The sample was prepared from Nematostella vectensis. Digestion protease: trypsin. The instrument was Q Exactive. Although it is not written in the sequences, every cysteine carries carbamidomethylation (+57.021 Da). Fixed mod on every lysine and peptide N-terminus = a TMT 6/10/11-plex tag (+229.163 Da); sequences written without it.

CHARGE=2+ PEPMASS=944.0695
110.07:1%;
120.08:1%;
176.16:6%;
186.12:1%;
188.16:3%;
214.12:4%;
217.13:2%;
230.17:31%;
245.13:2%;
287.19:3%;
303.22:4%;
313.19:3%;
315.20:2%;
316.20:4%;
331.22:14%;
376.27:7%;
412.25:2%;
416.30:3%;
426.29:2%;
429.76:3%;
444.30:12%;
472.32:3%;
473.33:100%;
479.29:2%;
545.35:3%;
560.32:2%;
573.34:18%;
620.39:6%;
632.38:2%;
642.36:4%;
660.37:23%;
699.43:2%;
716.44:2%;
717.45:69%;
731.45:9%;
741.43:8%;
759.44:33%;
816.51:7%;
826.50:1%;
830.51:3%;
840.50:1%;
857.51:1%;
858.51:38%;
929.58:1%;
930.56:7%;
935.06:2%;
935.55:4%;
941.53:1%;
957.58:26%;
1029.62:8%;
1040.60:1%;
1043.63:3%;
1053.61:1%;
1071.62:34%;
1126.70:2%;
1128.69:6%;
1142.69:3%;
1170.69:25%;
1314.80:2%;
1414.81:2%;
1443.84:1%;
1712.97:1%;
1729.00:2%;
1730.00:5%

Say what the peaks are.
376.27,y1
473.33,y2
620.39,y3
717.45,y4
816.51,y5
930.56,y6
1029.62,y7
1128.69,y8
1314.80,y10
1443.84,y11
331.22,b1
444.30,b2
573.34,b3
660.37,b4
759.44,b5
858.51,b6
957.58,b7
1071.62,b8
1170.69,b9
1414.81,b11
699.43,y4-18
426.29,b2-18
642.36,b4-18
741.43,b5-18
840.50,b6-18
1053.61,b8-18
303.22,a1
416.30,a2
545.35,a3
632.38,a4
731.45,a5
830.51,a6
929.58,a7
1043.63,a8
1142.69,a9
935.06,precursor-18^2
935.55,precursor-17^2
186.12,int(VN-28)
214.12,int(VN)
217.13,int(PF-28)
245.13,int(PF)
313.19,int(VVN)
412.25,int(VVVN)
120.08,immonium F
230.17,whole tag

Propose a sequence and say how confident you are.
TIESVVVNVPFPK
Reliability: 0.99
Competing matches: none in contention

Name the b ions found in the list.
b1, b2, b3, b4, b5, b6, b7, b8, b9 and b11.